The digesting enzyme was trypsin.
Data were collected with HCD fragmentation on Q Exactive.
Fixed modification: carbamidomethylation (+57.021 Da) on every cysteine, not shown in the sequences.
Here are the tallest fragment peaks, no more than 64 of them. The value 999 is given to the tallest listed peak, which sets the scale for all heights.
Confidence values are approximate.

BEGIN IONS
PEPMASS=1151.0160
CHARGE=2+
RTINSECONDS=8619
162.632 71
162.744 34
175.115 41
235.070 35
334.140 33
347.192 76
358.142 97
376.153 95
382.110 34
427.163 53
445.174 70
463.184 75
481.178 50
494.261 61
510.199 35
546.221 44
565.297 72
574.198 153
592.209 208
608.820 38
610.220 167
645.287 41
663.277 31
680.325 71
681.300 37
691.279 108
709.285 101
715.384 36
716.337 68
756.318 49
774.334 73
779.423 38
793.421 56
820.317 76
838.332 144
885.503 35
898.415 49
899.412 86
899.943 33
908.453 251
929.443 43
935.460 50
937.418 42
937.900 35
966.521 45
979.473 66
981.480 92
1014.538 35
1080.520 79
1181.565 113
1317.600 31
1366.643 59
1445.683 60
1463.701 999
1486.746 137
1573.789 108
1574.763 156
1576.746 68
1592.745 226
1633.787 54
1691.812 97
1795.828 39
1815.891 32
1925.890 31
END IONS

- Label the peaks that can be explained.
  334.140 is int VM(+15.99)S; 347.192 is y3; 358.142 is b3-18; 376.153 is b3; 382.110 is int M(+15.99)SM(+15.99); 445.174 is b4-18; 463.184 is b4; 481.178 is int VM(+15.99)SM(+15.99); 494.261 is y4; 546.221 is b5-64; 565.297 is y5; 592.209 is b5-18; 610.220 is b5; 645.287 is b6-64; 680.325 is y6; 691.279 is b6-18; 709.285 is b6; 774.334 is b7-64; 820.317 is b7-18; 838.332 is b7; 979.473 is y9; 1080.520 is y10; 1181.565 is y11; 1366.643 is y13; 1445.683 is y14-18; 1463.701 is y14; 1592.745 is y15; 1691.812 is y16; 1925.890 is y18

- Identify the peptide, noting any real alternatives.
  #1 EVM(+15.99)SM(+15.99)VEPGQTTGELDAFAEK: 99%

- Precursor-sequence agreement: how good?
  The error is -0.6 ppm relative to the theoretical m/z of 1151.0167.

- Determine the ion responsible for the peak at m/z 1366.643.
  m/z 1366.643 = y13; the last 13 residues (GQTTGELDAFAEK), charge 1+.

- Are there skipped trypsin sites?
  No missed cleavages.

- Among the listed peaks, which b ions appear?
  b3, b4, b5, b6 and b7.